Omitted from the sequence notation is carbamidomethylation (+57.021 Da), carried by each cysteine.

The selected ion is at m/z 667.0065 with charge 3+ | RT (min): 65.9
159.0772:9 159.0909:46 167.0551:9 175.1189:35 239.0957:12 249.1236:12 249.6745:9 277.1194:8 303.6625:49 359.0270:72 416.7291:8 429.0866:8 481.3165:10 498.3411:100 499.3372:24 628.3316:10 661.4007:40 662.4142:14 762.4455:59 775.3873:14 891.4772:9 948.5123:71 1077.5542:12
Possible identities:
1. TSKETVEFEGETYPLIR (prob. 0.99)
Formula: C89H139N21O31; Theoretical neutral mass: 1997.9946 Da; Matched intensity: 61%; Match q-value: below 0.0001; Protein: Large ribosomal subunit protein bL31B (rpmE2, Q8DTN5); Protein's organism: Streptococcus mutans; Precursor neutral mass: 1997.998 Da
Fragment assignments: y1 = 175.1189; y4 = 498.3411; y4++ = 249.6745; y5 = 661.4007; y6 = 762.4455; y7 = 891.4772; y8 = 948.5123; y9 = 1077.5542; b7 = 775.3873; y4-NH3 = 481.3165; b6-H2O = 628.3316; int EF-CO = 249.1236; int EF = 277.1194

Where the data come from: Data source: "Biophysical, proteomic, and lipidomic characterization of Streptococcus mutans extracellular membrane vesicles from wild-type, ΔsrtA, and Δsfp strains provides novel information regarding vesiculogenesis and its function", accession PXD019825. Species: Streptococcus mutans serotype C. Sample conditions: material: cytoplasmic membrane; medium: Terleckyj defined medium; genotype: wild type. The peptides come from proteins digested with trypsin. The measurements were made on Q Exactive HF.